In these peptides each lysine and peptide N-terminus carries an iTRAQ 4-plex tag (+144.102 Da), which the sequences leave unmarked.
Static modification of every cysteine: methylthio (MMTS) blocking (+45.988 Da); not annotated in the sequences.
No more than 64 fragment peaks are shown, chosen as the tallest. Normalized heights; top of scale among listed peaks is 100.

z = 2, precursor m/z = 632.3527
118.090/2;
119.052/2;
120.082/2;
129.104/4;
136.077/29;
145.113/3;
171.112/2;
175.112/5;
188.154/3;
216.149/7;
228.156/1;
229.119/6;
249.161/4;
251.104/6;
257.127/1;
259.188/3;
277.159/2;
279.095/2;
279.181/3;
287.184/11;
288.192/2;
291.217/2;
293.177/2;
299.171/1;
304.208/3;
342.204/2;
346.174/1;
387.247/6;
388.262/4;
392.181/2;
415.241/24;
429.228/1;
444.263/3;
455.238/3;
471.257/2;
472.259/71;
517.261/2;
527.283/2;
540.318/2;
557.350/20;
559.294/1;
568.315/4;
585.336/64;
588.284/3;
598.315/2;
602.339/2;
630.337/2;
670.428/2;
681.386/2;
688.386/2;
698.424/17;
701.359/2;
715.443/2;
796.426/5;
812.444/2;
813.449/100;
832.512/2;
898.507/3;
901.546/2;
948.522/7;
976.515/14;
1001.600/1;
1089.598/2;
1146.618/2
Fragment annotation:
288.192 → y3
216.149 → b1
287.184 → b2
415.241 → b3
472.259 → b4
585.336 → b5
698.424 → b6
813.449 → b7
976.515 → b8
1089.598 → b9
1146.618 → b10
455.238 → b4-NH3
568.315 → b5-NH3
796.426 → b7-NH3
188.154 → a1
259.188 → a2
387.247 → a3
444.263 → a4
557.350 → a5
670.428 → a6
948.522 → a8
171.112 → internal GI
229.119 → internal LD
279.095 → internal DY
299.171 → internal QGI
392.181 → internal LDY
136.077 → imm(Y)
Leading candidate: AAQGILDYLGV
Confidence in the match: 0.99
Chemical formula: C55[13C]3H94N13[15N]O17
Calculated monoisotopic mass: 1262.6992 Da
Precursor mass error: -6.6 ppm
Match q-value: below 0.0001
Order not fixed by the main ion series: none

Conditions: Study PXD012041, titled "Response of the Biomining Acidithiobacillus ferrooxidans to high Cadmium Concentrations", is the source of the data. Taxon: Acidithiobacillus ferrooxidans ATCC 53993. Experimental condition: strain: ATCC 53993; material: cells; itraq mix: control (114), adapted to 100 mM CdSO4 (115), 60 min shock in 75 mM CdSO4 (116). The protein sample was treated with trypsin for digestion. The experiment used TripleTOF 5600 as its mass spectrometer.